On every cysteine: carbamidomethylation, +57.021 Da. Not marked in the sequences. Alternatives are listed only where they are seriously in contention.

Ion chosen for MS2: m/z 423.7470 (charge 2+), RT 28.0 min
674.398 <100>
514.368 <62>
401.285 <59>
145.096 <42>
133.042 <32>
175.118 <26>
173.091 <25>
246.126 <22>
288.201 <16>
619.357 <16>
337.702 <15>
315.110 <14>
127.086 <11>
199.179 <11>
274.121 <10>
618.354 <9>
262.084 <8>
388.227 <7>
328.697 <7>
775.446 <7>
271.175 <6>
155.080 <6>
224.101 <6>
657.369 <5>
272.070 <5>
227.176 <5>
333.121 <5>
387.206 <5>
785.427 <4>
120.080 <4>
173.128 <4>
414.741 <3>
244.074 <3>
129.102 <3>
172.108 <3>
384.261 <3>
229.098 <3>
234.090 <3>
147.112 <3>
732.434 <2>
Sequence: ATCIILR, 99%
PTMs: only the fixed ones | Chemical formula: C36H67N11O10S | Monoisotopic mass: 845.4793 Da | Mass error: +0.2 ppm | Intensity explained: 86% | Backbone bonds with an ion: 6 of 6 | Protein: Kinetochore-associated protein rod-1 (rod-1, Q20849) | Taxon: Caenorhabditis elegans | Observed mass: 845.479 Da
Peak assignments: 133.042 is imm C(cam) | 145.096 is a2 | 155.080 is b2-18 | 173.091 is b2 | 175.118 is y1 | 199.179 is internal II-28 | 227.176 is internal II | 234.090 is internal TC-28 | 244.074 is internal TC-18 | 246.126 is internal CI-28 | 262.084 is internal TC | 271.175 is y2-17 | 274.121 is internal CI | 288.201 is y2 | 315.110 is b3-18 | 333.121 is b3 | 337.702 is y5(2+) | 384.261 is y3-17 | 387.206 is internal CII | 388.227 is y6(2+) | 401.285 is y3 | 414.741 is prec-18(2+) | 514.368 is y4 | 657.369 is y5-17 | 674.398 is y5 | 775.446 is y6

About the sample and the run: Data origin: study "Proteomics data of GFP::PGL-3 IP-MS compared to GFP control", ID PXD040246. Organism: Caenorhabditis elegans. Sample details: material: embryos; treatment: heat stress (26 °C); extract: GFP-Trap immunoprecipitation. The sample was digested using trypsin. How were the spectra acquired? On Orbitrap Exploris 480, using HCD.